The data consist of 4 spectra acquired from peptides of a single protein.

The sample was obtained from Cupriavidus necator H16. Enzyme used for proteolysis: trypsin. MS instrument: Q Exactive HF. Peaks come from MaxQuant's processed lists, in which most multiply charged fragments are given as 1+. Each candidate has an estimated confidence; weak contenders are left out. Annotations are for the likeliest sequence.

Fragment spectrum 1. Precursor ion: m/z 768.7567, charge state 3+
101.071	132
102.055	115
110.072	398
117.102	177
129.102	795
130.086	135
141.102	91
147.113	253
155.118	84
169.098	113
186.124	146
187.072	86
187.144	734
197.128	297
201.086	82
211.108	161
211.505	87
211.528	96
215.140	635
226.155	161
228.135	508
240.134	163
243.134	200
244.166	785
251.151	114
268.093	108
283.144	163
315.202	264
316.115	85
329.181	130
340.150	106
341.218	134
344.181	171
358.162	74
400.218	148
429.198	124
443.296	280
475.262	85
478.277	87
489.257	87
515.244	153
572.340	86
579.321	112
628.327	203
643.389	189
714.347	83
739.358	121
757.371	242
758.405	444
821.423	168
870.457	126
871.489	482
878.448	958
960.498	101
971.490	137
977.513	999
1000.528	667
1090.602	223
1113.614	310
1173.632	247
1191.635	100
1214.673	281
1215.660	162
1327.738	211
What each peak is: 147.113 -> y1 +K; 244.166 -> y2 +P; 315.202 -> y3 +A; 443.296 -> y4 +K; 572.340 -> y5 +E; 758.405 -> y7 +DA; 871.489 -> y8 +L; 1000.528 -> y9 +E; 1113.614 -> y10 +I; 1214.673 -> y11 +T; 1327.738 -> y12 +I; 228.135 -> b2 +VQ; 341.218 -> b3 +L; 478.277 -> b4 +H; 579.321 -> b5 +T; 821.423 -> b7 +NQ; 878.448 -> b8 +G; 977.513 -> b9 +V; 489.257 -> b9(2+); 1090.602 -> b10 +I; 1191.635 -> b11 +T; 129.102 -> y1-H2O; 130.086 -> y1-NH3; 226.155 -> y2-H2O; 211.108 -> b2-NH3; 960.498 -> b9-NH3; 1173.632 -> b11-H2O; 141.102 -> int AP-CO; 169.098 -> int AP; 187.072 -> int DA; 187.144 -> int IT-CO; 197.128 -> int IT-H2O; 201.086 -> int AE; 215.140 -> int IT; 243.134 -> int IE; 251.151 -> int LH; 316.115 -> int DAE; 329.181 -> int AEK; 340.150 -> int ELD-H2O; 344.181 -> int TIE; 358.162 -> int ELD; 400.218 -> int AEKA; 429.198 -> int ELDA; 101.071 -> immonium Q; 102.055 -> immonium E; 110.072 -> immonium H
Putative IDs:
1. VQLHTNQGVITIELDAEKAPK (0.99)

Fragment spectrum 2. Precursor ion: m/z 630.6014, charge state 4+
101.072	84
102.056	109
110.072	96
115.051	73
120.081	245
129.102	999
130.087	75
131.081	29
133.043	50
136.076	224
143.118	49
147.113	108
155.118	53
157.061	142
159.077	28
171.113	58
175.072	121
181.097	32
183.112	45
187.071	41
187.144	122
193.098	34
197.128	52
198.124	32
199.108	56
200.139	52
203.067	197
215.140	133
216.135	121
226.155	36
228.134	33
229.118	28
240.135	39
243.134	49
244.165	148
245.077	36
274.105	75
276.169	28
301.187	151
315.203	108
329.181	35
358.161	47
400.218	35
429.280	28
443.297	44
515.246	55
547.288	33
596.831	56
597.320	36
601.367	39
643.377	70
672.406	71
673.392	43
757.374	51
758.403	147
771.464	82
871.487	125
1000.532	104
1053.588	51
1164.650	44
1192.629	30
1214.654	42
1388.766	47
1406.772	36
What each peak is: 147.113 -> y1 +K; 244.165 -> y2 +P; 443.297 -> y4 +KA; 643.377 -> y6 +AE; 758.403 -> y7 +D; 871.487 -> y8 +L; 1000.532 -> y9 +E; 1214.654 -> y11 +TI; 216.135 -> b2 +SK; 315.203 -> b3 +V; 547.288 -> b10(2+); 1192.629 -> b11 +V; 596.831 -> b11(2+); 1406.772 -> b13 +IT; 129.102 -> y1-H2O; 130.087 -> y1-NH3; 226.155 -> y2-H2O; 198.124 -> b2-H2O; 199.108 -> b2-NH3; 1388.766 -> b13-H2O; 1164.650 -> a11; 329.181 -> int AEK; 358.161 -> int ELD; 400.218 -> int AEKA; 101.072 -> immonium Q; 102.056 -> immonium E; 110.072 -> immonium H
Putative IDs:
1. SKVQLHTNQGVITIELDAEKAPK (0.99)

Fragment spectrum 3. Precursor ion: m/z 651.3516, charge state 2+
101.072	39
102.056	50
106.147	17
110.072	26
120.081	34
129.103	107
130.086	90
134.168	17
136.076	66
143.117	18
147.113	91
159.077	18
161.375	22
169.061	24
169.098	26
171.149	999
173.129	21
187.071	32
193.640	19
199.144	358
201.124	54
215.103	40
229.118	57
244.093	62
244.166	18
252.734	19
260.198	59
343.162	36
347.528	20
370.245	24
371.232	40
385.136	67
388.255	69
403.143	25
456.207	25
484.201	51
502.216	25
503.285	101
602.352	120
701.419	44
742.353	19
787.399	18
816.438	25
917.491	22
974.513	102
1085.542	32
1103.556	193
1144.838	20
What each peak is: 147.113 -> y1 +K; 260.198 -> y2 +I; 388.255 -> y3 +Q; 503.285 -> y4 +D; 602.352 -> y5 +V; 701.419 -> y6 +V; 816.438 -> y7 +D; 917.491 -> y8 +T; 974.513 -> y9 +G; 1103.556 -> y10 +E; 199.144 -> b2 +VV; 129.103 -> y1-H2O; 130.086 -> y1-NH3; 370.245 -> y3-H2O; 371.232 -> y3-NH3; 1085.542 -> y10-H2O; 171.149 -> a2; 159.077 -> int GT; 169.061 -> int EG-H2O; 187.071 -> int EG; 201.124 -> int VE-CO; 215.103 -> int DV; 229.118 -> int VE; 244.093 -> int DQ; 343.162 -> int VDQ; 403.143 -> int EGTD; 101.072 -> immonium Q; 102.056 -> immonium E
Putative IDs:
1. VVEGTDVVDQIK (0.99)

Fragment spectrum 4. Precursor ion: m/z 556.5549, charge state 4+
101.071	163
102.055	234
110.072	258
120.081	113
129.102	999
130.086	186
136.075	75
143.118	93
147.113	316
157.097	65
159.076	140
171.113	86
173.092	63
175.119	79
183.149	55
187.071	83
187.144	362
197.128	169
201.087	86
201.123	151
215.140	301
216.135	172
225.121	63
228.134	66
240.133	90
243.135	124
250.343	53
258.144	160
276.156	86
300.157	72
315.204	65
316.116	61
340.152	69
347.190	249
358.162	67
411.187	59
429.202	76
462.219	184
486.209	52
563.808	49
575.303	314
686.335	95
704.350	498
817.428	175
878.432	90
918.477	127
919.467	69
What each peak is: 147.113 -> y1 +K; 276.156 -> y2 +E; 347.190 -> y3 +A; 462.219 -> y4 +D; 575.303 -> y5 +L; 704.350 -> y6 +E; 817.428 -> y7 +I; 918.477 -> y8 +T; 216.135 -> b2 +SK; 315.204 -> b3 +V; 129.102 -> y1-H2O; 130.086 -> y1-NH3; 258.144 -> y2-H2O; 686.335 -> y6-H2O; 300.157 -> int LDA; 316.116 -> int DAE; 340.152 -> int ELD-H2O; 358.162 -> int ELD; 101.071 -> immonium Q; 102.055 -> immonium E; 110.072 -> immonium H
Putative IDs:
1. SKVQLHTNQGVITIELDAEK (0.99)

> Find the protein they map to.
Peptidyl-prolyl cis-trans isomerase (ppiB, Q0KCB2).

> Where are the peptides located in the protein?
SKVQLHTNQGVITIELDAEK (2-21), SKVQLHTNQGVITIELDAEKAPK (2-24), VQLHTNQGVITIELDAEKAPK (4-24), VVEGTDVVDQIK (128-139).

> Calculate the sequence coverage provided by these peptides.
Of the 166 residues in the protein, the peptides cover 35, or 21%.